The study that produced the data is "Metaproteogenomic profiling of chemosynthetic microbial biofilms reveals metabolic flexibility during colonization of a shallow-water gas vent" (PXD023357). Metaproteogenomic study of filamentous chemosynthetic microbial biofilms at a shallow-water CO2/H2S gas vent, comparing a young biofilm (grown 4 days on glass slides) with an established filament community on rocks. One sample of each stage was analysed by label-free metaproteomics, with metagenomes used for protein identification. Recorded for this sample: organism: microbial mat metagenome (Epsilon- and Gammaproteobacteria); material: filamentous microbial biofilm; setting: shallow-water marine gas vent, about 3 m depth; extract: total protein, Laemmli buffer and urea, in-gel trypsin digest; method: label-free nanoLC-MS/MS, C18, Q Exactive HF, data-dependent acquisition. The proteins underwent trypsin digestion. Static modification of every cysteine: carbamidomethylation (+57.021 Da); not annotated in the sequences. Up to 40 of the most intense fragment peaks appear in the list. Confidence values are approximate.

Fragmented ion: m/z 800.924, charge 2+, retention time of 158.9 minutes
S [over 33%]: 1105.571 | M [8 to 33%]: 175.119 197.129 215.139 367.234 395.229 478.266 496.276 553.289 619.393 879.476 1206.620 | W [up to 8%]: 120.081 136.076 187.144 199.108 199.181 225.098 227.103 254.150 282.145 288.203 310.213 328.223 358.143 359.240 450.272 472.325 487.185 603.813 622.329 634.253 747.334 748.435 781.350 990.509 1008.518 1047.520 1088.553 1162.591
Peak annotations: 175.119: y1 +R, 288.203: y2 +I, 359.240: y3 +A, 472.325: y4 +I, 619.393: y5 +F, 748.435: y6 +E, 879.476: y7 +M, 1008.518: y8 +E, 1105.571: y9 +P, 553.289: y9 2+, 1206.620: y10 +T, 603.813: y10 2+, 282.145: b3 +(pyro)-QGI, 395.229: b4 +I, 496.276: b5 +T, 990.509: y8-H2O, 1088.553: y9-NH3, 478.266: b5-H2O, 254.150: a3, 367.234: a4, 187.144: internal IT-CO, 197.129: internal IT-H2O, 199.108: internal TP, 215.139: internal IT, 227.103: internal PE, 310.213: internal IIT-H2O, 328.223: internal IIT, 358.143: internal PEM, 487.185: internal PEME, 634.253: internal PEMEF, 747.334: internal PEMEFI, 120.081: imm. F
Top hit: (pyro)-QGIITPEMEFIAIR
Confidence: toss-up
Close rivals: (pyro)-QGIITPEMEFIALR (toss-up)
Mass alone cannot separate the I and L versions.